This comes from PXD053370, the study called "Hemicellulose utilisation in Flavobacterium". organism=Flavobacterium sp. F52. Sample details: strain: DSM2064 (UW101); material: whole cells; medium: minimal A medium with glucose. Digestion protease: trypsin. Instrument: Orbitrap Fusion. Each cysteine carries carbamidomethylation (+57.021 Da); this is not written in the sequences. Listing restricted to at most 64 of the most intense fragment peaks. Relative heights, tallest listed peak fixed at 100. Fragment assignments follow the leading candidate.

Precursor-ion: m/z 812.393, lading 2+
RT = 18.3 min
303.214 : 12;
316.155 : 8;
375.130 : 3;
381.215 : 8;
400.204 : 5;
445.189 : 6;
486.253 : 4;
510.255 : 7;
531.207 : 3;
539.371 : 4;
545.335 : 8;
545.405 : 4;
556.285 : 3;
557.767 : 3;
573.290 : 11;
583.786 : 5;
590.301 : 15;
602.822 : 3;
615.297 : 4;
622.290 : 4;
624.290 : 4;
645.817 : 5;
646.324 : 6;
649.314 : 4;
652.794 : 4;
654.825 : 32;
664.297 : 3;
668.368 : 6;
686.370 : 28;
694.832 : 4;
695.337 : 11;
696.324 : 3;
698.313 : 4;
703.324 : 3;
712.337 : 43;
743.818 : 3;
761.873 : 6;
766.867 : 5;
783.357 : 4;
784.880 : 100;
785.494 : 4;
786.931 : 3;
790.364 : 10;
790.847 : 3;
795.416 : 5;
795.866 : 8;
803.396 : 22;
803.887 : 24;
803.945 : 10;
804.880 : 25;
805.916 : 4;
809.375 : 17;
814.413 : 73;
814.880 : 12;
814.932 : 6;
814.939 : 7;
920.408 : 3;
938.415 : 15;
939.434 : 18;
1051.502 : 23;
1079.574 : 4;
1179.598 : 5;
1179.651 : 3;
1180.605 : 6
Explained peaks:
712.337: y(12)++
654.825: y(11)++
686.370: b(6)
803.887: precursor-NH3++
1051.502: y(9)
803.396: precursor-H2O++
809.375: y(7)
590.301: y(10)++
938.415: y(8)
573.290: b(5)
695.337: y(6)
316.155: b(3)
381.215: y(3)
510.255: y(4)
646.324: y(11)-H2O++ iso1
1180.605: y(10) iso1
445.189: b(4)
668.368: b(6)-H2O
761.873: y(13)++
645.817: y(11)-H2O++
1179.598: y(10)
622.290: b(11)++
486.253: internal DEKI
624.290: y(5)
557.767: b(10)++
703.324: y(12)-H2O++
920.408: y(8)-H2O
Best hit: TVDEKIENANEFSK - 99%
Elemental formula: C69H110N18O27
Calculated mass: 1622.7788 Da
Share of listed intensity explained: 46%
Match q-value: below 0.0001
Measured neutral mass: 1622.771 Da
Order not shown by the fragments: F12-K14